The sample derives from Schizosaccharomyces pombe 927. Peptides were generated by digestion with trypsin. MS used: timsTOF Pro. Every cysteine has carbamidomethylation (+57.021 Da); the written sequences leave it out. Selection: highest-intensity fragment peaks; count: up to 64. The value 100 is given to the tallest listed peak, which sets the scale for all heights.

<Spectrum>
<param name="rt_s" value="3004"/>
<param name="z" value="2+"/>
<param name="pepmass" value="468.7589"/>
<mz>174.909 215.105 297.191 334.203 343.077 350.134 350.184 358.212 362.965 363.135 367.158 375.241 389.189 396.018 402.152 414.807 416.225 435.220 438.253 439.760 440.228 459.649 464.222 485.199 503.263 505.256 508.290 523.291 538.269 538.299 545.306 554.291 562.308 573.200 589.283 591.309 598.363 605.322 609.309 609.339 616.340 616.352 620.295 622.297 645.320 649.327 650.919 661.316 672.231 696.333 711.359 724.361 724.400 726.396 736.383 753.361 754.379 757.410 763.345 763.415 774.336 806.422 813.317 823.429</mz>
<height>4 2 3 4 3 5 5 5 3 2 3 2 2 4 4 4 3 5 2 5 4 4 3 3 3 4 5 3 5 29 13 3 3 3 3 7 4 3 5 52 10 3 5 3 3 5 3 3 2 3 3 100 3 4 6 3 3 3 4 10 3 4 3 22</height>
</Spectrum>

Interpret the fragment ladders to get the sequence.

Converting the precursor at m/z 468.7589 (2+) to neutral mass gives 935.503 Da.

y ions, from the C-terminus, starting at water plus a proton (19.018):
y ion 375.241: +356.223 = a gap of unknown composition
y ion 538.299: +163.058 = Y
y ion 609.339: +71.040 = A
y ion 724.361: +115.022 = D
y ion 823.429: +99.068 = V
Whole peptide (MH+) minus the last y ion: 113.08 = L/I

What the steps support is LVDAY[356.223]; they leave the rest open. Read L as L or I.

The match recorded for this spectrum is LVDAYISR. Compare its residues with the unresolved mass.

ISR weighs 356.217, for the gap of 356.223.
Calculated mass 935.508 Da; observed 935.503 Da.

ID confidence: 99%
Annotated peaks:
375.241: y(3)
538.299: y(4)
609.339: y(5)
724.361: y(6)
823.429: y(7)
358.212: y(3)-NH3
215.105: internal-VD
350.134: internal-DAY